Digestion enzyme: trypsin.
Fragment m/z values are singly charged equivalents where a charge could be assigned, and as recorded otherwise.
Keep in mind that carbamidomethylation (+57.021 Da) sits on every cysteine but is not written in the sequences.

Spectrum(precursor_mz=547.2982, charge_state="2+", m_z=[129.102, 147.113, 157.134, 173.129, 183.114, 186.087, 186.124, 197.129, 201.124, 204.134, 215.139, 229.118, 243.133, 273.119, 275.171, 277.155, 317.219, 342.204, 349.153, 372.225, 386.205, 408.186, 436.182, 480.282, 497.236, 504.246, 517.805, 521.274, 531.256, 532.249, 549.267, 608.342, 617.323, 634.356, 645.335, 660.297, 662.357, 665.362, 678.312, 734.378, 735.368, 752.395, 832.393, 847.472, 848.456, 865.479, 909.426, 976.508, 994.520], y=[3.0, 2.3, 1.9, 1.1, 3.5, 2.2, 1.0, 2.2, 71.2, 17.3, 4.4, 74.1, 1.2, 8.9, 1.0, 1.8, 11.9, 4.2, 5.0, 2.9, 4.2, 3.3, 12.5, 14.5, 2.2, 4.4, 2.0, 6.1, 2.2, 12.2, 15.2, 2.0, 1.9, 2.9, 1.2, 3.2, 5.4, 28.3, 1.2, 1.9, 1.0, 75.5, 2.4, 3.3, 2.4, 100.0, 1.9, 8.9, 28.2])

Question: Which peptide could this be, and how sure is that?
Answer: VELSGQYIGK
How sure: confident
Competing matches: none in contention

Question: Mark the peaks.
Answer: 129.10 (y1-H2O), 147.11 (y1), 186.09 (internal GQ), 186.12 (y2-H2O), 201.12 (a2), 204.13 (y2), 215.14 (internal EL-CO), 229.12 (b2), 243.13 (internal EL), 273.12 (internal SGQ), 277.16 (internal YI), 317.22 (y3), 342.20 (b3), 349.15 (internal GQY), 386.21 (internal LSGQ), 436.18 (internal SGQY), 480.28 (y4), 608.34 (y5), 665.36 (y6), 734.38 (y7-H2O), 735.37 (y7-NH3), 752.40 (y7), 847.47 (y8-H2O), 848.46 (y8-NH3), 865.48 (y8), 976.51 (y9-H2O), 994.52 (y9)

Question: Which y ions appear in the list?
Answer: y1, y2, y3, y4, y5, y6, y7, y8 and y9.